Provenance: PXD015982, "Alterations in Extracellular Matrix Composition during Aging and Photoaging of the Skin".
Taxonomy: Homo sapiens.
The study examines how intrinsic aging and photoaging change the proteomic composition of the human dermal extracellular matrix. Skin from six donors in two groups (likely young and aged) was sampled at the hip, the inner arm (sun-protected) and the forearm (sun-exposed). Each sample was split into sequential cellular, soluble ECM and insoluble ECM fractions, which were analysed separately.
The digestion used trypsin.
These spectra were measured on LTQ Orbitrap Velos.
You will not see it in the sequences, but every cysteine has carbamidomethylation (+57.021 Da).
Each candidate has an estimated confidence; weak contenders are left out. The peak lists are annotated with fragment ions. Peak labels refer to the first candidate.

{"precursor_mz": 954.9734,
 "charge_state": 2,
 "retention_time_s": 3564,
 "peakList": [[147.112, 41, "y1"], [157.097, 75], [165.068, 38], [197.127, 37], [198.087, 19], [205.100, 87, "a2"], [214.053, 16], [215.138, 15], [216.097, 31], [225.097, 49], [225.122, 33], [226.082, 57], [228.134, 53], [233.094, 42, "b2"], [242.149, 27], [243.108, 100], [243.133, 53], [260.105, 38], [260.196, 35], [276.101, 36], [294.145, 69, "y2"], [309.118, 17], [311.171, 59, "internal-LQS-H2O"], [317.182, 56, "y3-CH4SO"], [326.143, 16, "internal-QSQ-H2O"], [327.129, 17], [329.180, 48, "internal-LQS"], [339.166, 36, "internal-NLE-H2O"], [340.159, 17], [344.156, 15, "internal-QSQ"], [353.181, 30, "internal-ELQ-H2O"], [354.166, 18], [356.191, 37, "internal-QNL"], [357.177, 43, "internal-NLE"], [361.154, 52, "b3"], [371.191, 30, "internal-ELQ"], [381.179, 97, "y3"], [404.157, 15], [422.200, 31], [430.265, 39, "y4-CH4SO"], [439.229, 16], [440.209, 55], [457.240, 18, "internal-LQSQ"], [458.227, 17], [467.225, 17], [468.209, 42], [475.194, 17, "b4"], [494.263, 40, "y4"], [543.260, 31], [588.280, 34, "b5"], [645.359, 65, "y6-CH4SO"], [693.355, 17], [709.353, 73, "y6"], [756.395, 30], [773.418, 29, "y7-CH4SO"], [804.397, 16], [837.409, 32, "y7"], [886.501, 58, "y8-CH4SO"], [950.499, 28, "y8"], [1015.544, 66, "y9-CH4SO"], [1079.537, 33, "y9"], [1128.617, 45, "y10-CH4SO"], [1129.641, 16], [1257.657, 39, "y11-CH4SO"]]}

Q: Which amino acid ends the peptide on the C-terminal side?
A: K (lysine).

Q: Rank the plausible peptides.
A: TMQNLEIELQSQLSM(ox)K, 99%